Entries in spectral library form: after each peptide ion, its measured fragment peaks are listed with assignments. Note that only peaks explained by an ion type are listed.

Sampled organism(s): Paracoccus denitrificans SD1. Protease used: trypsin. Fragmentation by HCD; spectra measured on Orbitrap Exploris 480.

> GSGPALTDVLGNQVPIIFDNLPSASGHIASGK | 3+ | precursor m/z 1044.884
291.166	5	y3
300.130	5	int. GNQ
324.228	8	int. PII
342.176	3	a5
352.161	4	b5-H2O
362.203	8	y4
370.172	5	b5
377.145	5	int. FDN
399.199	3	int. GNQV
455.263	5	a6
465.245	10	b6-H2O
475.286	4	y5
483.255	8	b6
490.230	5	int. IFDN
506.264	18	y11++
566.292	5	b7-H2O
586.323	8	int. PIIFD
669.369	4	y7
700.367	8	int. PIIFDN
756.400	7	y8
780.389	6	b9-H2O
798.396	7	b9
827.430	9	y9
893.472	6	b10-H2O
903.977	3	y18-NH3++
911.481	8	b10
912.487	20	y18++
914.468	6	y10
993.510	6	y11-H2O
1011.521	100	y11
1111.579	5	y22++
1124.606	7	y12
1168.124	3	y23++
1193.580	5	b13-NH3
1210.606	8	b13
1238.648	9	y13
1291.661	7	b14-H2O
1292.659	11	b14-NH3
1309.676	21	b14
1353.676	11	y14
1500.742	18	y15
1519.804	5	b16
1613.836	7	y16
1806.951	4	y18-NH3
1823.967	32	y18
Est. probability: 0.99

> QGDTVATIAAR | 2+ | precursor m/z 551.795
84.045	15	Imm-Q-NH3
86.097	14	Imm-L/I
88.040	2	Imm-D
101.071	14	a1
158.092	8	a2
168.077	11	b2-H2O
169.061	6	b2-NH3
175.119	22	y1
186.087	8	b2
246.155	5	y2
283.104	10	b3-H2O
284.087	9	b3-NH3
300.165	4	y3-NH3
301.114	7	b3
317.193	15	y3
384.151	5	b4-H2O
385.135	31	b4-NH3
430.276	15	y4
484.204	6	b5-NH3
531.324	37	y5
542.791	75	precursor-H2O++
584.350	5	y6-H2O
602.362	100	y6
701.430	24	y7
802.479	17	y8
917.496	17	y9
974.530	20	y10
Est. probability: 0.99

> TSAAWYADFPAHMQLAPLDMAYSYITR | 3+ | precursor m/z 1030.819
242.113	44	b3-H2O
258.124	9	int. AW
260.124	37	b3
303.166	9	a4
313.151	8	b4-H2O
326.171	9	int. PLD
329.160	7	int. AAW
331.161	33	b4
489.246	15	a5
499.226	11	b5-H2O
517.241	14	b5
565.256	10	int. PAHMQ
639.345	8	y5
662.298	3	b6-H2O
665.326	15	y11++
678.338	7	int. PAHMQL
680.307	8	b6
802.416	13	y6
873.441	15	y7
955.465	7	y16++
1004.486	19	y8
1013.449	3	b9
1039.519	24	y18++
1113.047	21	y19++
1119.506	23	y9
1170.562	7	y20++
1171.060	12	y20++ M+1
1206.085	22	y21++
1232.599	3	y10
1279.105	3	y22-NH3++
1287.618	38	y22++
1329.651	100	y11
1380.658	17	y23++
1381.158	33	y23++ M+1
1400.694	35	y12
1416.159	3	y24++
1416.667	9	y24++ M+1
1513.781	12	y13
1624.788	5	y14-NH3
1641.844	18	y14
1690.756	3	b15
1761.800	9	b16
1772.860	13	y15
Est. probability: 0.99

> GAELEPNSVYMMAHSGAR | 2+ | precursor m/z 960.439
175.119	3	y1
201.087	3	int. AE
212.103	5	int. PN
215.139	3	int. EL-CO
225.124	3	int. EL-H2O
230.114	2	a3
240.098	2	b3-H2O
243.134	9	int. EL
258.108	33	b3
281.124	2	int. PNS-H2O
299.135	5	int. PNS
303.176	3	y3
314.171	2	int. AEL
343.198	6	a4
371.192	14	b4
390.209	8	y4
398.202	3	int. PNSV
454.230	2	int. LEPN
472.240	6	a5
482.224	3	b5-H2O
500.235	7	b5
527.268	10	y5
561.267	2	int. PNSVY
598.306	9	y6
605.279	2	y11++
662.296	3	y12++
692.309	2	int. PNSVYM
701.821	3	y13-H2O++
702.318	4	y13-NH3++
710.826	50	y13++
729.345	12	y7
766.343	6	y14-H2O++
775.345	3	y14++
831.888	2	y15++
860.384	13	y8
951.431	1	precursor-H2O++
951.933	2	precursor-NH3++
1023.449	34	y9
1122.521	9	y10
1209.550	10	y11
1323.594	6	y12
1402.639	3	y13-H2O
1403.625	7	y13-NH3
1420.646	100	y13
1549.688	13	y14
1662.769	2	y15
Est. probability: 0.99